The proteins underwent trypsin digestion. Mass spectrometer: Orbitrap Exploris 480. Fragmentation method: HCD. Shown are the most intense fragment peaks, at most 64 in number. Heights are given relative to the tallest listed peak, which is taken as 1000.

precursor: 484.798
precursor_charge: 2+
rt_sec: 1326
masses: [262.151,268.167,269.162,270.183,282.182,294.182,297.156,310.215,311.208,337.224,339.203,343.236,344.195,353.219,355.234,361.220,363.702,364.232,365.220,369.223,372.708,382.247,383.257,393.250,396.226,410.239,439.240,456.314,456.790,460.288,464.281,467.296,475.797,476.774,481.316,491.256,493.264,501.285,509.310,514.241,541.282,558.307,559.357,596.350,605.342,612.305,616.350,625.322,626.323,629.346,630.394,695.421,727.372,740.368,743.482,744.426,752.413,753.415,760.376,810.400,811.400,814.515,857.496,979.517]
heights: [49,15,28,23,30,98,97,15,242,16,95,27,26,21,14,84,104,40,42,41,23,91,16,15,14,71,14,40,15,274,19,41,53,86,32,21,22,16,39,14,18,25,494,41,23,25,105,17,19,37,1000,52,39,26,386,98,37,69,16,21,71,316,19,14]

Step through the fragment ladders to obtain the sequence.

With a charge of 2+, the precursor at m/z 484.798 amounts to 967.581 Da as a neutral molecule.

y series, C-terminal residue first, counted from water plus a proton (19.018):
y2 262.151: +243.133 = maybe D + K, or R + S; order not shown
y3 361.220: +99.069 = V
y4 460.288: +99.068 = V
y5 559.357: +99.069 = V
y6 630.394: +71.037 = A
y7 743.482: +113.088 = L/I
y8 814.515: +71.033 = A
Subtracting the last y ion from MH+: 154.07 = maybe G + P; order not shown

Reading the b ions from the N-terminus, with a proton (1.007) as the start:
b? 339.203: +338.196 = a stretch that the mass alone does not identify
b? 410.239: +71.036 = A
b? 509.310: +99.071 = V

Combined: <154.07>ALAVVV<243.133>. These steps give only the mass of each gap. Mass does not tell L from I, so L stands for either.

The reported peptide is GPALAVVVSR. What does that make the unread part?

GP accounts for the 154.07 gap (calc. 154.074).
SR accounts for the 243.133 gap (calc. 243.133).
The peptide's calculated mass is 967.581 Da.

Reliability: 99%
Peak identities: 630.394 -> y6, 559.357 -> y5, 743.482 -> y7, 814.515 -> y8, 460.288 -> y4, 311.208 -> a4, 339.203 -> b4, 382.247 -> a5, 361.220 -> y3, 410.239 -> b5, 475.797 -> precursor-18^2+, 262.151 -> y2, 509.310 -> b6, 481.316 -> a6, 282.182 -> PAL internal, 344.195 -> y3-17, 270.183 -> AVV internal, 353.219 -> PALA internal, 355.234 -> ALAV internal